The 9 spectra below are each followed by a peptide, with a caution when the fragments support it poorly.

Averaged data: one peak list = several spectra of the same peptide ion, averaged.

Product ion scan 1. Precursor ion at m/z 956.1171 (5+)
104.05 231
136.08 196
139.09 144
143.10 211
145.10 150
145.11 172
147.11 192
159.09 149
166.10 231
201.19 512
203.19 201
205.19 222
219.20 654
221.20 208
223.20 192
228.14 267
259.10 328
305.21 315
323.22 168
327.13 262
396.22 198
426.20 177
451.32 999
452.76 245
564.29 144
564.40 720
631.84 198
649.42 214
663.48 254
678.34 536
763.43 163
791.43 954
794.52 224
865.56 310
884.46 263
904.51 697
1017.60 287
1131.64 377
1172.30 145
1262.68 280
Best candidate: [iTRAQ8plex]-SGDNIILNMPNN[Deamidated]VTFDSSSATLK[iTRAQ8plex]PAGAN[Deamidated]TLTGVAMVLK[iTRAQ8plex]
Match probability: 30%
Competing matches: [iTRAQ8plex]-SGDNIILNMPN[Deamidated]NVTFDSSSATLK[iTRAQ8plex]PAGAN[Deamidated]TLTGVAMVLK[iTRAQ8plex] [30%]; [iTRAQ8plex]-SGDNIILNMPN[Deamidated]N[Deamidated]VTFDSSSATLK[iTRAQ8plex]PAGANTLTGVAMVLK[iTRAQ8plex] [25%]
The doubt is over which residue is modified.
Identified fragments (best match): 104.05 imm(M), 228.14 internal NI, 305.21 whole tag, 327.13 internal PNN[Deamidated], 426.20 internal PNN[Deamidated]V, 451.32 y1, 564.29 b3, 564.40 y2, 663.48 y3, 678.34 b4, 763.43 a5, 791.43 b5, 794.52 y4, 865.56 y5, 904.51 b6, 1017.60 b7, 1131.64 b8, 1172.30 y29+++, 1262.68 b9

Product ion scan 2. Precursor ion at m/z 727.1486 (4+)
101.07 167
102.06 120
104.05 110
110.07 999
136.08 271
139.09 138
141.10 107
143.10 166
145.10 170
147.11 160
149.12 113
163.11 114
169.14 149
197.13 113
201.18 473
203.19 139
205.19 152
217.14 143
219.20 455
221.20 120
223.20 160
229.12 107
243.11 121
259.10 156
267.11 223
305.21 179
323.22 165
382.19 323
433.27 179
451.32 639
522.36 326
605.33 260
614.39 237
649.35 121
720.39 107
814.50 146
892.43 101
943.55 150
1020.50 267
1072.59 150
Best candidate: [iTRAQ8plex]-QTDAN[Deamidated]GQPVNQILVEAATDIAK[iTRAQ8plex]
Match probability: 90%
Competing matches: nothing close
Molecular formula: C111[13C]14H209N33[15N]2O43 | Monoisotopic mass: 2904.5654 Da | Bond coverage: 7 of 21
Identified fragments: 101.07 imm(Q), 102.06 imm(E), 305.21 whole tag, 433.27 b1, 451.32 y1, 522.36 y2, 649.35 b3, 720.39 b4, 892.43 b6, 943.55 y15++, 1020.50 b7

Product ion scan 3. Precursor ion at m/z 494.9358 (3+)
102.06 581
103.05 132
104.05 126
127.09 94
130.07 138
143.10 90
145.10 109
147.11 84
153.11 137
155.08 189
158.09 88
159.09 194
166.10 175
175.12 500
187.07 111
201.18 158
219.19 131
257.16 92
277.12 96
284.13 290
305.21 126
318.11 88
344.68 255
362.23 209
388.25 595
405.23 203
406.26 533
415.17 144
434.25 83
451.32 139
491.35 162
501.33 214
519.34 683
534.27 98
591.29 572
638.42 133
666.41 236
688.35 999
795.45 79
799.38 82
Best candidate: [iTRAQ8plex]-TLFEPGEMVR
Match probability: 99%
Competing matches: nothing close
Molecular formula: C59[13C]7H107N16[15N]O19S | Monoisotopic mass: 1481.7855 Da | Bond coverage: 8 of 9
Identified fragments: 102.06 imm(E), 104.05 imm(M), 127.09 internal PG-CO, 155.08 internal PG, 158.09 y1-NH3, 175.12 y1, 187.07 internal GE, 257.16 y2-NH3, 277.12 internal FE, 284.13 internal EPG, 305.21 whole tag, 318.11 internal GEM, 344.68 y6++, 405.23 y3, 406.26 b1, 415.17 internal PGEM, 491.35 a2, 501.33 b2-H2O, 519.34 b2, 534.27 y4, 591.29 y5, 638.42 a3, 666.41 b3, 688.35 y6, 795.45 b4, 799.38 y7-H2O

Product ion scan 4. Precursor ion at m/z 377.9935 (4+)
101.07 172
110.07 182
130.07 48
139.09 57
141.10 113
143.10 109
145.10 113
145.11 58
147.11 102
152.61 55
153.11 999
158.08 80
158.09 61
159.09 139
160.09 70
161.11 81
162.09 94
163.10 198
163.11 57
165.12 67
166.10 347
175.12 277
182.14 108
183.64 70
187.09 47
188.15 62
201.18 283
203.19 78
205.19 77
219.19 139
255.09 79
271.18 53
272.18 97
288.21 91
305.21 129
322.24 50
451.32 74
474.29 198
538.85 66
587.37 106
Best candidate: [iTRAQ8plex]-QGK[iTRAQ8plex]IWIR
Match probability: 99%
Competing matches: nothing close
Molecular formula: C56[13C]14H117N19[15N]2O15 | Monoisotopic mass: 1507.9448 Da | Bond coverage: 5 of 6
Identified fragments: 101.07 imm(Q), 158.09 y1-NH3, 159.09 imm(W), 175.12 y1, 271.18 y2-NH3, 288.21 y2, 305.21 whole tag, 474.29 y3, 538.85 y6++, 587.37 y4

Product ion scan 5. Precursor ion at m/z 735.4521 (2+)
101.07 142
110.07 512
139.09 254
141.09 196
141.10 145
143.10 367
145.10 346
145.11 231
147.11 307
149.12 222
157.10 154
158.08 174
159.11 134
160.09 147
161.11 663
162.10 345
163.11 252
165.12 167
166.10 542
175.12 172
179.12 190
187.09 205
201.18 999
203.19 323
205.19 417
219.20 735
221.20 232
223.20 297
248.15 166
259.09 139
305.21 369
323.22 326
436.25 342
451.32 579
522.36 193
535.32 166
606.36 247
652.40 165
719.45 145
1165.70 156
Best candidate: [iTRAQ8plex]-MVAIVGGSK[iTRAQ8plex]
Match probability: 90%
Competing matches: nothing close
Molecular formula: C51[13C]14H116N16[15N]2O17S | Monoisotopic mass: 1468.8897 Da | Bond coverage: 6 of 8
Identified fragments: 305.21 whole tag, 436.25 b1, 451.32 y1, 535.32 b2, 606.36 b3, 652.40 y4, 719.45 b4

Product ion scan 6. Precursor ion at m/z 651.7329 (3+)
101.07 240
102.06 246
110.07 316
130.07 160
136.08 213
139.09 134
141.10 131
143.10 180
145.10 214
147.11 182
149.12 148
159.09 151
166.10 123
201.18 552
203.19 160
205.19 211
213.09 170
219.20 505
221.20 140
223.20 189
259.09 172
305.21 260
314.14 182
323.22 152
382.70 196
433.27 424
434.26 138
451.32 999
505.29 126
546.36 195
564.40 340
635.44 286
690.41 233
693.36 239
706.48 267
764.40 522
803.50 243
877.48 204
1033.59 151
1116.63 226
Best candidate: [iTRAQ8plex]-QIGSLTETLAAIK[iTRAQ8plex]
Match probability: 99%
Competing matches: nothing close
Molecular formula: C73[13C]14H153N21[15N]2O26 | Monoisotopic mass: 1952.1768 Da | Bond coverage: 9 of 12
Identified fragments: 101.07 imm(Q), 102.06 imm(E), 305.21 whole tag, 433.27 b1, 451.32 y1, 546.36 b2, 564.40 y2, 635.44 y3, 690.41 b4, 706.48 y4, 803.50 b5, 1033.59 b7, 1116.63 b8-H2O

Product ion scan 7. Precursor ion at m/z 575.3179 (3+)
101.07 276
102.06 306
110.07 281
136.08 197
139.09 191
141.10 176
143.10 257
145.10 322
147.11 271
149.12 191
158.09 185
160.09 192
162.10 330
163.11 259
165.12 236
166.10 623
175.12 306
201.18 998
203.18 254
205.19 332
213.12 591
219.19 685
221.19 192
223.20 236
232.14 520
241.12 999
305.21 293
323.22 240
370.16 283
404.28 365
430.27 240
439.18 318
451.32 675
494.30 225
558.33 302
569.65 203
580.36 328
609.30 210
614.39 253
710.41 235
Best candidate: [iTRAQ8plex]-RLGVEQQFTEGR
Match probability: 90%
Competing matches: nothing close
Molecular formula: C67[13C]7H122N23[15N]O23 | Monoisotopic mass: 1722.9320 Da | Bond coverage: 5 of 11
Identified fragments: 101.07 imm(Q), 102.06 imm(E), 158.09 y1-NH3, 175.12 y1, 232.14 y2, 305.21 whole tag, 430.27 b5++, 494.30 b6++, 558.33 b7++, 569.65 precursor-NH3+++, 609.30 y5, 614.39 b3-NH3

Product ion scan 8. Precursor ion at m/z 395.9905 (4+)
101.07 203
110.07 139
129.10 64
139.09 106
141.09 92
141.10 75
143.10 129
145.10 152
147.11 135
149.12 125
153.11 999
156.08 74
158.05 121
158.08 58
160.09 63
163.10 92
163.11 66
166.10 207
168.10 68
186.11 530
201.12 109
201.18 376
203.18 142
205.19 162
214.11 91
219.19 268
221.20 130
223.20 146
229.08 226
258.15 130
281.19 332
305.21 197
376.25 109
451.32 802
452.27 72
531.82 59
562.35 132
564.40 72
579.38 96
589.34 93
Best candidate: [iTRAQ8plex]-VDLNRPMK[iTRAQ8plex]
Match probability: 90%
Competing matches: nothing close
Molecular formula: C55[13C]14H121N19[15N]2O18S | Monoisotopic mass: 1579.9330 Da | Bond coverage: 3 of 7
Identified fragments: 305.21 whole tag, 451.32 y1, 531.82 y6++, 589.34 y7++

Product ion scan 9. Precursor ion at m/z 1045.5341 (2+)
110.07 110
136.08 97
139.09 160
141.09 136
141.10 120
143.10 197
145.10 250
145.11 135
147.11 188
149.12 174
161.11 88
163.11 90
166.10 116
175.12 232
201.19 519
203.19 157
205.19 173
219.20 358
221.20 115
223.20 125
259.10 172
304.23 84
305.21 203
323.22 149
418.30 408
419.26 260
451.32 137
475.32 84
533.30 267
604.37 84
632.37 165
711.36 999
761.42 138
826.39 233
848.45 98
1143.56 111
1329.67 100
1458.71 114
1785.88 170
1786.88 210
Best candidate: [iTRAQ8plex]-NNVESVFAVN[Deamidated]GFGFAGR
Match probability: 99%
Competing matches: nothing close
Molecular formula: C87[13C]7H140N25[15N]O28 | Monoisotopic mass: 2089.0536 Da | Bond coverage: 9 of 16
Identified fragments: 175.12 y1, 305.21 whole tag, 419.26 b1, 533.30 b2, 604.37 a3, 632.37 b3, 711.36 y7, 761.42 b4, 826.39 y8, 848.45 b5, 1143.56 y11, 1329.67 y13, 1458.71 y14

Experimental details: The sample was taken from Escherichia coli. The technique used to fragment the peptides was HCD.